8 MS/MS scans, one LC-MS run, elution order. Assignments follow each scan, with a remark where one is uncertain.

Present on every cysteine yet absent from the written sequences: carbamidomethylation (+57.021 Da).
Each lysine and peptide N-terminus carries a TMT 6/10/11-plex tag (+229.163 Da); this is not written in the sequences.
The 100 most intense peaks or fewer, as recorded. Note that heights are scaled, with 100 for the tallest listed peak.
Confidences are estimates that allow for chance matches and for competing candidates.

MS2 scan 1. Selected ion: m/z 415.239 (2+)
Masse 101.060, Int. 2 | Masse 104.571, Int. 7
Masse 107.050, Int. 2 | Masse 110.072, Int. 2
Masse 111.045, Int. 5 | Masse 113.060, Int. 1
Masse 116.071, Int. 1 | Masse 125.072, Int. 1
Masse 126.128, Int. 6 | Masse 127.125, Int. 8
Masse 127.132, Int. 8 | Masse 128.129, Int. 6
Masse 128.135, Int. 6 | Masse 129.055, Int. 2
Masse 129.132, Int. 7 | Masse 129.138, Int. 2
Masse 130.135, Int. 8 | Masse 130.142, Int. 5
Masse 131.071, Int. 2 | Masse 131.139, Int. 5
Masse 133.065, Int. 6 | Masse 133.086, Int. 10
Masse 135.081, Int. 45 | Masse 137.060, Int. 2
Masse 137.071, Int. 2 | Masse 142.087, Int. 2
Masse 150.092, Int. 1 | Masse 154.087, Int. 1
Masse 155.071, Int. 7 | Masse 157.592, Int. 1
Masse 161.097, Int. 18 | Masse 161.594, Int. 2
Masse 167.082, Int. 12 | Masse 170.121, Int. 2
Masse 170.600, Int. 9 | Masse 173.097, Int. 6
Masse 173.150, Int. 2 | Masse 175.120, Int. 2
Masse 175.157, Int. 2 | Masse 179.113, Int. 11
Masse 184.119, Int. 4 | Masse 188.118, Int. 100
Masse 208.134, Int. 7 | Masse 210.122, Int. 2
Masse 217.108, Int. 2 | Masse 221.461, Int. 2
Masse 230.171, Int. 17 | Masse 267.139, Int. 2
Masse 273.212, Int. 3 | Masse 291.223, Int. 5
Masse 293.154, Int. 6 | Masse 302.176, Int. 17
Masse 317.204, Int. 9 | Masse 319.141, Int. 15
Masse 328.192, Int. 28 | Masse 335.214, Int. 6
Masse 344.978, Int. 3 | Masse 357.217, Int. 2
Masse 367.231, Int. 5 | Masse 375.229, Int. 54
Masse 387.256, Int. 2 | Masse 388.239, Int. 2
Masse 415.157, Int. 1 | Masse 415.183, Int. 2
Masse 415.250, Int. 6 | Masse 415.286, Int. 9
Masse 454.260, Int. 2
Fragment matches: none
ID: unknown

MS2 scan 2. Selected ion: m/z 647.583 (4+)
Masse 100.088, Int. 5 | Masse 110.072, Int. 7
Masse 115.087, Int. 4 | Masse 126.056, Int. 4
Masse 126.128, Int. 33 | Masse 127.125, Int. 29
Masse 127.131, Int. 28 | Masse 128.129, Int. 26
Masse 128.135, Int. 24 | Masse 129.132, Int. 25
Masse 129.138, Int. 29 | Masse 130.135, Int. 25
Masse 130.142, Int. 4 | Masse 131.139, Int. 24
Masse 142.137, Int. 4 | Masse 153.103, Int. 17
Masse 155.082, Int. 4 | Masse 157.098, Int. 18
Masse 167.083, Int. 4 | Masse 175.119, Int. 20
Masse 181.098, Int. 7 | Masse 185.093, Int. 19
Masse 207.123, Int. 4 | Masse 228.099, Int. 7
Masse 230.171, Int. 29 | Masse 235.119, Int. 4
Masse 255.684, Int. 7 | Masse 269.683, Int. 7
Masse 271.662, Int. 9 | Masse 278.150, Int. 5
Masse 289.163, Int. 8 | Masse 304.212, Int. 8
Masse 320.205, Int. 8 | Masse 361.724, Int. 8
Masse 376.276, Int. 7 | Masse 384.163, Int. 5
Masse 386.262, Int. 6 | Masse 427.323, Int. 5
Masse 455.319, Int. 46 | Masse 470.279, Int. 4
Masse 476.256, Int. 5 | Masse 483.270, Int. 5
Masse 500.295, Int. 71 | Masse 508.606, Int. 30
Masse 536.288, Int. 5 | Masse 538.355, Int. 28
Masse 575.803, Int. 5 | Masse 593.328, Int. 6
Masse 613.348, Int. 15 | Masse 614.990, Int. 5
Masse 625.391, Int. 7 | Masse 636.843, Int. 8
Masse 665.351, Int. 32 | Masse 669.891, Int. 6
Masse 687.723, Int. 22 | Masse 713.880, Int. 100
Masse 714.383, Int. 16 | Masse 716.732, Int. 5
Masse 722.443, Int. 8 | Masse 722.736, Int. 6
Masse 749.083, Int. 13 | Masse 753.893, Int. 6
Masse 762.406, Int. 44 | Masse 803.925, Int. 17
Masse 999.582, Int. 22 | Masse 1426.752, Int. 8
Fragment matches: none
ID: no confident match

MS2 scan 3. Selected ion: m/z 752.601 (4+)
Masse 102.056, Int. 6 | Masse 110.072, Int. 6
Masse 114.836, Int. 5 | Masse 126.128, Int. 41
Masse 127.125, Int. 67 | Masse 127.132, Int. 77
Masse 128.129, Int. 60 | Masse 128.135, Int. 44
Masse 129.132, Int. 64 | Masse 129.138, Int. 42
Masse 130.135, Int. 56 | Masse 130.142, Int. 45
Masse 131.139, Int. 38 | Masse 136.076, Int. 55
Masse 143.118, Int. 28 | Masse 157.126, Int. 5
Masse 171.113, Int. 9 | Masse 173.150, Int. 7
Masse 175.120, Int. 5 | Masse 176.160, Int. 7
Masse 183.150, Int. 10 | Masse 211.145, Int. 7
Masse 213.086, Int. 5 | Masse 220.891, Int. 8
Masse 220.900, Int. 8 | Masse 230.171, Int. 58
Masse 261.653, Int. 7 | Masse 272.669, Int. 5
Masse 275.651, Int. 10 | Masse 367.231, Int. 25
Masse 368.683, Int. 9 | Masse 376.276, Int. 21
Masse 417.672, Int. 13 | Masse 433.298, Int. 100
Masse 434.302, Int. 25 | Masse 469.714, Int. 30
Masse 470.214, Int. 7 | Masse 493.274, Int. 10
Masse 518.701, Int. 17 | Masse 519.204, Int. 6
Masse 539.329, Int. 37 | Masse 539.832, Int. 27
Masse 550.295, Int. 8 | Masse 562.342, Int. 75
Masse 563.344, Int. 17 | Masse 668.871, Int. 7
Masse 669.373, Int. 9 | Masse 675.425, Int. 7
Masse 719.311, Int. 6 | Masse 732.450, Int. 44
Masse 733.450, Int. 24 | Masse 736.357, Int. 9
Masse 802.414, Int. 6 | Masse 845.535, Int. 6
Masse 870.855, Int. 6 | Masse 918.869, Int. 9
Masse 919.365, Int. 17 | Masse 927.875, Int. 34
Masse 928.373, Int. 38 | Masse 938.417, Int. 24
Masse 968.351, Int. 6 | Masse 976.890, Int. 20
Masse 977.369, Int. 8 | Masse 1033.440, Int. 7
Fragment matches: none
ID: no confident match

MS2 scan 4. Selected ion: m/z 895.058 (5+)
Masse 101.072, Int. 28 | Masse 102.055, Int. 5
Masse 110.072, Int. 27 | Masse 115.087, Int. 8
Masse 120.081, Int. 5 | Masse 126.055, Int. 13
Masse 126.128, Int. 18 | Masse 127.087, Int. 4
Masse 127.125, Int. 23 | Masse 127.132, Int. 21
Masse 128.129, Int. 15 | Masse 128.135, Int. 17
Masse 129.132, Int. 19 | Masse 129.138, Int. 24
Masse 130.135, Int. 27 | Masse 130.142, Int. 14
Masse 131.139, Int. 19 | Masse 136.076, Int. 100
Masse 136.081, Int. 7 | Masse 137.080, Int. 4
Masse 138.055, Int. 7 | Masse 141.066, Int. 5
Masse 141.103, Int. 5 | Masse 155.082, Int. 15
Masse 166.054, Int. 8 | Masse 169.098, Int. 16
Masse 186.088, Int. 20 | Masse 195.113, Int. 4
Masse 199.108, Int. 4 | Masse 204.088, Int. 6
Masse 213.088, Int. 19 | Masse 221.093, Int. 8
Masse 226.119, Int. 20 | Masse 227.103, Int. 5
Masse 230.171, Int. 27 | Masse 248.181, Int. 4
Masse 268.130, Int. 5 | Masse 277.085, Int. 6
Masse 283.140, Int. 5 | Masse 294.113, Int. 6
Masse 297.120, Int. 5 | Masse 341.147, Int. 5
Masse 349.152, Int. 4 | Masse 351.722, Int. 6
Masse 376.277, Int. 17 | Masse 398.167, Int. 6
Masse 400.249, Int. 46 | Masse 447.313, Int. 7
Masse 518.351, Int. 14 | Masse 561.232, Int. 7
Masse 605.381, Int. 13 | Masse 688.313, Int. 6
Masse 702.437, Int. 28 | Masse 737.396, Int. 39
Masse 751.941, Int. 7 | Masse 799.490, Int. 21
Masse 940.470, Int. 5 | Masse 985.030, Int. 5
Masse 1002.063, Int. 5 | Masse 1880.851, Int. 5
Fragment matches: none
ID: not identified

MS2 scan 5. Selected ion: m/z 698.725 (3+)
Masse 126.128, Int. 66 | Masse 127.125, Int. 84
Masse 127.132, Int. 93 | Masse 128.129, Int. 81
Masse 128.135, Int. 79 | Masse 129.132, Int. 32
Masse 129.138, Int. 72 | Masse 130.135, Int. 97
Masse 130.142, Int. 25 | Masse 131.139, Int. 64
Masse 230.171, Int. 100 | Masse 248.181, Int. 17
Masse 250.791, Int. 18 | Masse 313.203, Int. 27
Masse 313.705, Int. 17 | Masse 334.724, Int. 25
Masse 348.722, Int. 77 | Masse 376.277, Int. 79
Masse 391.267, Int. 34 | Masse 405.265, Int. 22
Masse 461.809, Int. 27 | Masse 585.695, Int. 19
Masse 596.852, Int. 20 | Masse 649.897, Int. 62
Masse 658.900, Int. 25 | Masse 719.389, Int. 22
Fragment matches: none
ID: no peptide assigned

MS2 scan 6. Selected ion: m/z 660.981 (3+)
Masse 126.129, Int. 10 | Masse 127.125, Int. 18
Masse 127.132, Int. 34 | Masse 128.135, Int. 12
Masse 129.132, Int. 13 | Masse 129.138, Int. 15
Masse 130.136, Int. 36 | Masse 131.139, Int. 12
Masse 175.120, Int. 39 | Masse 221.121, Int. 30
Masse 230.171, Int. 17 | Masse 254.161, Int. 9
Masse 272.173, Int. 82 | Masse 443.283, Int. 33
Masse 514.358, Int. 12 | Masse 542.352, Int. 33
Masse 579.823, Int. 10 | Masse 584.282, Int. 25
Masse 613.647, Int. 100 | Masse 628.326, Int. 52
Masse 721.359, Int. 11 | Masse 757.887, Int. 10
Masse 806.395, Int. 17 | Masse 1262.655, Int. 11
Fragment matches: none
ID: unassigned

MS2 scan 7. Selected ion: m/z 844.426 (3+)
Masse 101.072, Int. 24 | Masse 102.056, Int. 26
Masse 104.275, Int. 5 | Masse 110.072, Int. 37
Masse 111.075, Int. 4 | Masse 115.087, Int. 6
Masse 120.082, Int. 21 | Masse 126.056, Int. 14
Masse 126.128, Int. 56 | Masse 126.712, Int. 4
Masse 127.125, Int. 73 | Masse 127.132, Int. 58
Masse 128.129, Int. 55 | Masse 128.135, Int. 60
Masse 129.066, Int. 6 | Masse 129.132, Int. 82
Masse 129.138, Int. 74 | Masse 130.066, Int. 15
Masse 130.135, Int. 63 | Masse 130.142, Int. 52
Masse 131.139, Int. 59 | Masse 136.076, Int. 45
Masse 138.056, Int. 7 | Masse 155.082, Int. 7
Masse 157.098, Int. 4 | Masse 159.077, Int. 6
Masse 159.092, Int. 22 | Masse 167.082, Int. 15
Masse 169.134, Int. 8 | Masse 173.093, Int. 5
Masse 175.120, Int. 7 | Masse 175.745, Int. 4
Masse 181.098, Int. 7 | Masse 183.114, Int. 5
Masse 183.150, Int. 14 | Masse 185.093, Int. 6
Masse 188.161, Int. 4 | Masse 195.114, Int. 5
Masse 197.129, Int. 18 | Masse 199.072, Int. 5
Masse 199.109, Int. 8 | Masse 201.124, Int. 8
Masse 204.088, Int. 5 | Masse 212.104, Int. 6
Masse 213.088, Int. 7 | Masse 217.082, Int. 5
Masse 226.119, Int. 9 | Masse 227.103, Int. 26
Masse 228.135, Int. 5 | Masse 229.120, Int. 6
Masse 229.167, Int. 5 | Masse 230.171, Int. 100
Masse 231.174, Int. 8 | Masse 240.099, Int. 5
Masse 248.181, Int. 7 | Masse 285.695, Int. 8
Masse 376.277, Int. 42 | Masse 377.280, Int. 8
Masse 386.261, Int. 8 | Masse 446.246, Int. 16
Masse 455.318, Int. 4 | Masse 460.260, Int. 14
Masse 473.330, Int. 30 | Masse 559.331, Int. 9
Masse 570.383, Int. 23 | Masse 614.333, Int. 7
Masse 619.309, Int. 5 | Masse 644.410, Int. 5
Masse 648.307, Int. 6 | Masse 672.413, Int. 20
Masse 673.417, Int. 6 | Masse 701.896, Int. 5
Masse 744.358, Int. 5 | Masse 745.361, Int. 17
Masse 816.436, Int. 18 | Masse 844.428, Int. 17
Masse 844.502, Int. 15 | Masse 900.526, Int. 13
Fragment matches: none
ID: unassigned

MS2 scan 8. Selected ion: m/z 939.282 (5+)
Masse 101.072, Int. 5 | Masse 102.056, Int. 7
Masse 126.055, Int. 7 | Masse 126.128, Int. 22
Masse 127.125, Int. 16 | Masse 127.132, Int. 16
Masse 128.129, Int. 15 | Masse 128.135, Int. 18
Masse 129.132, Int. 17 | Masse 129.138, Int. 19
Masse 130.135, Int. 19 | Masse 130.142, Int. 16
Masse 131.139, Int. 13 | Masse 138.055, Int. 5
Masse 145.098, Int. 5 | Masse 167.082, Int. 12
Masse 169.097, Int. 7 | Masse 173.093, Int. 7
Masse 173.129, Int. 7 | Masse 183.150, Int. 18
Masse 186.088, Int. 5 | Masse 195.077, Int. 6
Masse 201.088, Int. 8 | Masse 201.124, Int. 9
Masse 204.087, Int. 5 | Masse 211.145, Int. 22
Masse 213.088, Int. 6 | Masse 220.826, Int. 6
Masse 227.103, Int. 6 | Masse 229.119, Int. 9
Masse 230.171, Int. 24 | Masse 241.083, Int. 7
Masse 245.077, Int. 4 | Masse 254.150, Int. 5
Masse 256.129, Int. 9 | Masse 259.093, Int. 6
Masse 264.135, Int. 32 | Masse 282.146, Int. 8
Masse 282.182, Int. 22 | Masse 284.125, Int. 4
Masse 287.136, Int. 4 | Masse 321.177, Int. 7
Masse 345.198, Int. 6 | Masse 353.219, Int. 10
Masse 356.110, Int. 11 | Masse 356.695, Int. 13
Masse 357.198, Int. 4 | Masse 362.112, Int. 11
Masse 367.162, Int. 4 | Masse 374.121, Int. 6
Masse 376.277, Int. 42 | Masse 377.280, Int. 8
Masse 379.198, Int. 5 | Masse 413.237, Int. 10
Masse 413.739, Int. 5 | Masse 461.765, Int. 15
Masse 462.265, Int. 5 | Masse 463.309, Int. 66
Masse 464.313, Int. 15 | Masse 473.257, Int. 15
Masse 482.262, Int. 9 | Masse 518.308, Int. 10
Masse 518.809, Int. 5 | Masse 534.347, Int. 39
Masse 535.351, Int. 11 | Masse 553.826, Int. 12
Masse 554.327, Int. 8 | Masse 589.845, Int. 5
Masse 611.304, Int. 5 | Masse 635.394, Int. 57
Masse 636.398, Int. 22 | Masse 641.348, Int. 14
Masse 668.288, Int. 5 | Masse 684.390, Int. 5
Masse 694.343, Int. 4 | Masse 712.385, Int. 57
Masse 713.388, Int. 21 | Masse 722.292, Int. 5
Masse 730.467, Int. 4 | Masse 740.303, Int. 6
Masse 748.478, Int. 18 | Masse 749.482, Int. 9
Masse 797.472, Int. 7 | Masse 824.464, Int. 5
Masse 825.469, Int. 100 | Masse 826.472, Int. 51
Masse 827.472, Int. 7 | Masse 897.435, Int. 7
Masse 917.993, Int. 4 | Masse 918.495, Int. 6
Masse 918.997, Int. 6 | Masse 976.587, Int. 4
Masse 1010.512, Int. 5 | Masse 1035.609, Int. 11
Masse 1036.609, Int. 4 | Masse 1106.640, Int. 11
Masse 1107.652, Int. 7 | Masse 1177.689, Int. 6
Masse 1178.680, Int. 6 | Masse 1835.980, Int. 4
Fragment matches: none
ID: unassigned

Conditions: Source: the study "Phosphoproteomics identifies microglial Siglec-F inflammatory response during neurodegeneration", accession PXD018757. Sample from Mus musculus. Recorded for this sample: method: TMT labelled, phosphopeptide enrichment, LC-MS/MS. The peptides come from proteins digested with trypsin. Tandem mass spectra were obtained by HCD.